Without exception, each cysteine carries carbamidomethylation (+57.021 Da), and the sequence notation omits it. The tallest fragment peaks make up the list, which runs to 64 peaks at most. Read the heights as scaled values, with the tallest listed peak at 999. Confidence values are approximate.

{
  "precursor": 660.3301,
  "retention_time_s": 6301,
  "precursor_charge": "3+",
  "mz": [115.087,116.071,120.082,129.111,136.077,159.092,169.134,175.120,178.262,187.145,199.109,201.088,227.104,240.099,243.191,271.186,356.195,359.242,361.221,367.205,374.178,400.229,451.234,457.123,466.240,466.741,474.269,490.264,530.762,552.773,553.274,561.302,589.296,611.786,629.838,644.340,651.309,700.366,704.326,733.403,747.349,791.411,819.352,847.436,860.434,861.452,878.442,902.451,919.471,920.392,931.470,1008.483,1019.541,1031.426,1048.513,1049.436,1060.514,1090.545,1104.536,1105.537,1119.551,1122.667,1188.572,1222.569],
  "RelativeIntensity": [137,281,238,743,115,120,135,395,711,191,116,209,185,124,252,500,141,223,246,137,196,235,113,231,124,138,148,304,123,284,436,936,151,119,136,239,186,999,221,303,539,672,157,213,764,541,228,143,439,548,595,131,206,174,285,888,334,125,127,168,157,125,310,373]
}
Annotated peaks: y1 +R = 175.120, y3 +SV = 361.221, y4 +E = 490.264, y5 +A = 561.302, y7 +MV = 791.411, y8 +Q = 919.471, y9 +E = 1048.513, y10 +A = 1119.551, b7 = 747.349, b7++ = 374.178, b8 +L = 860.434, b9 +A = 931.470, b9++ = 466.240, b10 +E = 1060.514, b10++ = 530.762, b11 +Q = 1188.572, y8-NH3 = 902.451, y8-H2O++ = 451.234, b12-H2O++ = 651.309, b9++ iso1 = 466.741
Putative IDs: {"RISEM(ox)GGLAEQMVAESVR": "99%"}
PTMs: oxidation on M5
Elemental formula: C80H139N25O29S2
Mass error: +3.7 ppm
Backbone bonds with an ion: 9 of 17
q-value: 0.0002
Residues whose order the peaks leave open: R1-G7, M12-V13, S16-V17

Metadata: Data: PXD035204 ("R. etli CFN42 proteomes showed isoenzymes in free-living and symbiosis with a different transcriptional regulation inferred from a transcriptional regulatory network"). The sample is from Rhizobium etli CFN 42. Recorded for this sample: strain: CFN42; material: bacteroids from root nodules; setting: symbiosis with Phaseolus vulgaris; time: 18 days post-inoculation. Proteins were subjected to digestion with trypsin. Recorded with HCD fragmentation (instrument: LTQ).